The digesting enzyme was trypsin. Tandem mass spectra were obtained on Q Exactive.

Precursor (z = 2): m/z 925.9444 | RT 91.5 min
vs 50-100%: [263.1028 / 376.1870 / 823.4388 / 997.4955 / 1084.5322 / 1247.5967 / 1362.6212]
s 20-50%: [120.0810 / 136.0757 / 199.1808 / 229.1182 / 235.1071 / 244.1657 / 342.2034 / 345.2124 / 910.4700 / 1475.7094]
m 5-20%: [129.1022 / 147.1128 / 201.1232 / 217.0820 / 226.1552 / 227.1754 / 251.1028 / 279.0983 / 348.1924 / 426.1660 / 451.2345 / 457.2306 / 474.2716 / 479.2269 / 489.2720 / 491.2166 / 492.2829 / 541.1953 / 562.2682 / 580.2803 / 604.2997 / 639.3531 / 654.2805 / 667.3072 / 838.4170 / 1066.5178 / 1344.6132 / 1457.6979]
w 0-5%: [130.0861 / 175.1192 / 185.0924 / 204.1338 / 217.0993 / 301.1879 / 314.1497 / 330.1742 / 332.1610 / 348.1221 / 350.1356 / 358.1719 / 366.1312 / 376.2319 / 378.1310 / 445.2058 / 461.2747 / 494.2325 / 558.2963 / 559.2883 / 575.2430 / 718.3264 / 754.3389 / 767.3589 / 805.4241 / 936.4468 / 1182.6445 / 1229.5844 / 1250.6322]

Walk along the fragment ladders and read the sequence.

Precursor neutral mass is 1849.874 Da (m/z 925.9444, charge state 2+).

y ladder, read from the C-terminal end, beginning with water plus a proton (19.018):
y1 147.1128: +128.0950 = K
y2 244.1657: +97.0529 = P
y3 345.2124: +101.0467 = T
y4 492.2829: +147.0705 = F
y5 639.3531: +147.0702 = F
y7 823.4388: +184.0857 = possibly P + S
y8 910.4700: +87.0312 = S
y9 997.4955: +87.0255 = S
y10 1084.5322: +87.0367 = S
y11 1247.5967: +163.0645 = Y
y12 1362.6212: +115.0245 = D
y13 1475.7094: +113.0882 = L/I
From the last y ion up to MH+: 375.17 = a gap, not read here

b series read N-terminus first; origin at a proton (1.007):
b2 263.1028: +262.0955 = possibly D + F, or M + M
b3 376.1870: +113.0842 = L/I
b4 489.2720: +113.0850 = L/I
b5 604.2997: +115.0277 = D
b6 767.3589: +163.0592 = Y

The steps fix <262.0955>LLDYSSS<184.0857>FFTPK, where a mass stands for residues that they leave open. Read L as L or I.

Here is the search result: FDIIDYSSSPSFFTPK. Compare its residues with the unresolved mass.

262.0955 Da is FD, whose residues add up to 262.095.
184.0857 Da is PS, whose residues add up to 184.085.
Calculated mass 1849.877 Da; observed 1849.874 Da.

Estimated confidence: confident
Assignments: 147.1128 -> y1, 244.1657 -> y2, 345.2124 -> y3, 492.2829 -> y4, 639.3531 -> y5, 823.4388 -> y7, 910.4700 -> y8, 997.4955 -> y9, 1084.5322 -> y10, 1247.5967 -> y11, 1362.6212 -> y12, 1475.7094 -> y13, 263.1028 -> b2, 376.1870 -> b3, 489.2720 -> b4, 604.2997 -> b5, 767.3589 -> b6, 129.1022 -> y1-H2O, 130.0861 -> y1-NH3, 226.1552 -> y2-H2O, 474.2716 -> y4-H2O, 805.4241 -> y7-H2O, 1066.5178 -> y10-H2O, 1229.5844 -> y11-H2O, 1344.6132 -> y12-H2O, 1457.6979 -> y13-H2O, 235.1071 -> a2, 348.1924 -> a3, 461.2747 -> a4, 185.0924 -> int(SP), 199.1808 -> int(II-CO), 201.1232 -> int(DI-CO), 227.1754 -> int(II), 229.1182 -> int(DI), 251.1028 -> int(YS), 279.0983 -> int(DY), 314.1497 -> int(PSF-H2O), 332.1610 -> int(PSF), 342.2034 -> int(DII), 348.1221 -> int(DYS-H2O), 366.1312 -> int(DYS), 457.2306 -> int(DIID), 479.2269 -> int(PSFF), 580.2803 -> int(PSFFT), 120.0810 -> Imm-F, 136.0757 -> Imm-Y